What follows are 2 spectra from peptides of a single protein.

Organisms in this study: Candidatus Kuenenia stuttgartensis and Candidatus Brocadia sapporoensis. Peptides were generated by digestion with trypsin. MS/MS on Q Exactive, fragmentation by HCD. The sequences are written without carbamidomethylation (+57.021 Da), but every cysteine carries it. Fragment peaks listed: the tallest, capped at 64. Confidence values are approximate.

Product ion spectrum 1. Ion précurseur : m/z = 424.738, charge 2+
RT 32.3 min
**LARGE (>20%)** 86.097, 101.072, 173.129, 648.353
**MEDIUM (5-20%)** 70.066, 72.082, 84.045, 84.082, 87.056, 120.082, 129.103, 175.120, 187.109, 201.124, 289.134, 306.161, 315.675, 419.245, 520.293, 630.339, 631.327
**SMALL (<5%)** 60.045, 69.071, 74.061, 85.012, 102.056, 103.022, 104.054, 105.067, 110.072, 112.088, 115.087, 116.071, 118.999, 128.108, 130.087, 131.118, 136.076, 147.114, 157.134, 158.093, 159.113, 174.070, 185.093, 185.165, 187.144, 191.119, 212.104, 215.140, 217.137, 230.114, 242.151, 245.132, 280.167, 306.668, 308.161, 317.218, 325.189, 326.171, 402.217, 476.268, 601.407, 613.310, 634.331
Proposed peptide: SLQTIMR
P(correct): 99%
Alternatives: none in contention
Fragment ions: y1 175.12, y2 306.16, y3 419.25, y4 520.29, y5 648.35, b2 201.12, y1-17 158.09, y2-17 289.13, y3-17 402.22, y5-18 630.34, y5-17 631.33, y5-18(2+) 315.68, a1 60.05, a2 173.13, TI-28 internal 187.14, QT-18 internal 212.10, TI internal 215.14, IM-28 internal 217.14, QT internal 230.11, LQ internal 242.15, IM internal 245.13, imm. T 74.06, imm. Q-17 84.05, imm. L/I 86.10, imm. Q 101.07, imm. M 104.05, imm. R-17 112.09

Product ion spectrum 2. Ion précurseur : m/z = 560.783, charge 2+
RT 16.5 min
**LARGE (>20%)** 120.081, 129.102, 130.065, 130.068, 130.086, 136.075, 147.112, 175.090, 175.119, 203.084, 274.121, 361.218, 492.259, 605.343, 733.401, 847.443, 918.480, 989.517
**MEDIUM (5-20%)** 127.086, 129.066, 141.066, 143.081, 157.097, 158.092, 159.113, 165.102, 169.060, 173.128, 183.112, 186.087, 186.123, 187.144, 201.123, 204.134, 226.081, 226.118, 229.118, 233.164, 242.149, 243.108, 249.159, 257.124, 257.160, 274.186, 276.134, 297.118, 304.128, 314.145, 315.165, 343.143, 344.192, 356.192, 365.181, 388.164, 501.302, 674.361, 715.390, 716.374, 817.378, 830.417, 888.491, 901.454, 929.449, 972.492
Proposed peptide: MAANQLMSVR
P(correct): 99%
Alternatives: none in contention
Fragment ions: y1 175.12, y2 274.19, y3 361.22, y4 492.26, y5 605.34, y6 733.40, y7 847.44, y8 918.48, y9 989.52, b2 203.08, b3 274.12, b4 388.16, y1-17 158.09, y2-17 257.16, y3-17 344.19, y6-18 715.39, y6-17 716.37, y7-17 830.42, y8-17 901.45, y9-17 972.49, a2 175.09, AA internal 143.08, AN internal 186.09, QL internal 242.15, NQ internal 243.11, AAN internal 257.12, ANQ internal 314.15, NQL internal 356.19

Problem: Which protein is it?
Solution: Methyl-accepting chemotaxis protein-like protein (mcp, Q1PXN8, Kuenenia stuttgartiensis).

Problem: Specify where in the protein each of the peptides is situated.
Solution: MAANQLMSVR (62-71), SLQTIMR (342-348).

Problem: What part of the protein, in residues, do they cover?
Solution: 3% coverage, from 17 of 584 residues.